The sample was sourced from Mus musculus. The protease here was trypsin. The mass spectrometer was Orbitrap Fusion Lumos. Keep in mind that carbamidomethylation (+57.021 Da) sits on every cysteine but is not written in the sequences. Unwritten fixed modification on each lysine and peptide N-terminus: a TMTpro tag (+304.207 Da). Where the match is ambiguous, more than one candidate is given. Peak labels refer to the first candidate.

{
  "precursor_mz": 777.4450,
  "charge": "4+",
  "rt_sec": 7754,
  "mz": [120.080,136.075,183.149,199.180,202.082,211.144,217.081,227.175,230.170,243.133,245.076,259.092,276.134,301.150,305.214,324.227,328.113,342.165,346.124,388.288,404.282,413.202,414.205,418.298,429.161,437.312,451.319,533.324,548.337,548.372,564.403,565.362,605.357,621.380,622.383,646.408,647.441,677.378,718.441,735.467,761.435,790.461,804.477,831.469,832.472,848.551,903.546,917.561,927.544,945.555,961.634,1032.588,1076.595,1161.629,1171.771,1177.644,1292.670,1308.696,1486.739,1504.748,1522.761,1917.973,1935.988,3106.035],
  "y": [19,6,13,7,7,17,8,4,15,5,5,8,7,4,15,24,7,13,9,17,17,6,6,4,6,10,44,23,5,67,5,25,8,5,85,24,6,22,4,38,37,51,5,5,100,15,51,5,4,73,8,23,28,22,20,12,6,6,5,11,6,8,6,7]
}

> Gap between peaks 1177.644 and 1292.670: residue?
Peak-to-peak difference 115.026; matches aspartate (D), residue mass 115.027.

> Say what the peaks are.
internal-PI-CO (183.149) | internal-IL-CO (199.180) | internal-SN (202.082) | internal-PI (211.144) | internal-TD (217.081) | internal-IL (227.175) | internal-EL (243.133) | internal-DE (245.076) | internal-SNV (301.150) | whole tag (305.214) | internal-PIL (324.227) | internal-TDE-H2O (328.113) | internal-TDE (346.124) | b1 (404.282) | internal-PILI (437.312) | y1 (451.319) | b2 (533.324) | y2-NH3 (548.337) | y2 (565.362) | y3-NH3 (605.357) | y3 (622.383) | b3 (646.408) | y4-NH3 (718.441) | y4 (735.467) | b4 (761.435) | a5 (804.477) | b5 (832.472) | y5 (848.551) | a6 (917.561) | b6-H2O (927.544) | b6 (945.555) | y6 (961.634) | b7 (1076.595) | y8 (1171.771) | b8 (1177.644) | b9 (1292.670) | b11-H2O (1504.748) | b11 (1522.761) | b15-H2O (1917.973) | b15 (1935.988)

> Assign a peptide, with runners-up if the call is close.
VELN(deam)ALMTDETISNVPILILGNK [0.99]

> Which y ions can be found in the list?
y1, y2, y3, y4, y5, y6 and y8.

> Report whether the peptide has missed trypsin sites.
No missed cleavages.

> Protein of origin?
Small COPII coat GTPase SAR1A (Sar1a, P36536), residues 113 to 135.